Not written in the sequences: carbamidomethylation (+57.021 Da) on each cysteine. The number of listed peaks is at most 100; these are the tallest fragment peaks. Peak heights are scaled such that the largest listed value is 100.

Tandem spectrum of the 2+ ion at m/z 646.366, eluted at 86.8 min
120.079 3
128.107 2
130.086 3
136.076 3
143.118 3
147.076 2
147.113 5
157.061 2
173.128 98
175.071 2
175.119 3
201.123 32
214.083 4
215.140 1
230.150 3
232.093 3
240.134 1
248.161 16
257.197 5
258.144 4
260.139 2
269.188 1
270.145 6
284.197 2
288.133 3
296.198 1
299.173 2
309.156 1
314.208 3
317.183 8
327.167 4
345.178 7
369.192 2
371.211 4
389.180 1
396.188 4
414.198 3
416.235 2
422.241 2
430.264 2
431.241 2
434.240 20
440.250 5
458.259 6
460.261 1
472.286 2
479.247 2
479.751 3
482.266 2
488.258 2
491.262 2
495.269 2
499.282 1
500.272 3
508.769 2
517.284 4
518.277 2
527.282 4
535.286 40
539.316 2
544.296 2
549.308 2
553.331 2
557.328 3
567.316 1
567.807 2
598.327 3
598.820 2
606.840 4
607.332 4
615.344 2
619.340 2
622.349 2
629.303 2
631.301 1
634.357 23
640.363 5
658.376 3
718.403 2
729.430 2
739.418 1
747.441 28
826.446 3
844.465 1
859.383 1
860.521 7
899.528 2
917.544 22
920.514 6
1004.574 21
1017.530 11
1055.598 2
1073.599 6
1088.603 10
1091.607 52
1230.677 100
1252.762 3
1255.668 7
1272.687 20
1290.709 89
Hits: {"SLSSGLLVTWTK": 0.99}
Modifications: none; Chemical formula: C59H98N14O18; Calculated mass: 1290.7184 Da; Order taken from the database: S1-L2
Fragment matches: {"173.128": "a2", "1091.607": "y10", "535.286": "y4", "201.123": "b2", "747.441": "y6", "634.357": "y5", "917.544": "y8", "1004.574": "y9", "434.240": "y3", "248.161": "y2", "345.178": "LSSG internal", "860.521": "y7", "1073.599": "y10-H2O", "270.145": "b3-H2O", "640.363": "b7-H2O", "147.113": "y1", "214.083": "SSG-H2O internal", "527.282": "b6-H2O", "258.144": "SGL internal", "414.198": "b5-H2O", "314.208": "LVT internal", "232.093": "SSG internal", "288.133": "TW internal", "230.150": "y2-H2O", "658.376": "b7", "130.086": "y1-NH3", "284.197": "GLL internal", "729.430": "y6-H2O", "260.139": "TW-CO internal", "175.071": "SS internal", "899.528": "y8-H2O", "157.061": "SS-H2O internal", "147.076": "SS-CO internal", "296.198": "LVT-H2O internal", "389.180": "TWT internal", "240.134": "SGL-H2O internal"}

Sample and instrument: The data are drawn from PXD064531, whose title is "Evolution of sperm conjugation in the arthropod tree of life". The protease here was trypsin. The instrument in this experiment was Orbitrap Fusion Lumos.